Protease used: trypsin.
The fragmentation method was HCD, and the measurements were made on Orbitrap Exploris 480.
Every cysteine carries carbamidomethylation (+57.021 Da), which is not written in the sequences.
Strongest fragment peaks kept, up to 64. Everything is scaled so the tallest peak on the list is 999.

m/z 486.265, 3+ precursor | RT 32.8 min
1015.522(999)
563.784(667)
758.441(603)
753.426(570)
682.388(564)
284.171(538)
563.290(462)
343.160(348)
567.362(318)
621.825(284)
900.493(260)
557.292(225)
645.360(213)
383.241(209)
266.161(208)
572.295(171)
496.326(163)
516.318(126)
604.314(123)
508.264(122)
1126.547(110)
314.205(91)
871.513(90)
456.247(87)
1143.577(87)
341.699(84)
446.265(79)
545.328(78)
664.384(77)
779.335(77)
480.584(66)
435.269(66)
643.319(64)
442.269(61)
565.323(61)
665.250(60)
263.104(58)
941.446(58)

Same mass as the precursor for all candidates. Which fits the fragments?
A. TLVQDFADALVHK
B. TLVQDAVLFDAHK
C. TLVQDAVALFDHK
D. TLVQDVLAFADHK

Choice A, TLVQDFADALVHK. Matching the b and y ions to the spectrum gives 16 for A, 10 for B, 10 for C and 10 for D.

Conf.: confident
Peak assignments: {"284.171": "y2+", "383.241": "y3+", "496.326": "y4+", "567.362": "y5+", "682.388": "y6+", "341.699": "y6++", "753.426": "y7+", "900.493": "y8+", "1015.522": "y9+", "508.264": "y9++", "1143.577": "y10+", "572.295": "y10++", "621.825": "y11++", "314.205": "b3+", "442.269": "b4+", "557.292": "b5+", "266.161": "y2-H2O+", "664.384": "y6-H2O+", "1126.547": "y10-NH3+", "563.290": "y10-H2O++", "563.784": "y10-NH3++", "480.584": "precursor-NH3+++", "263.104": "internal DF", "343.160": "internal VQD", "456.247": "internal LVQD"}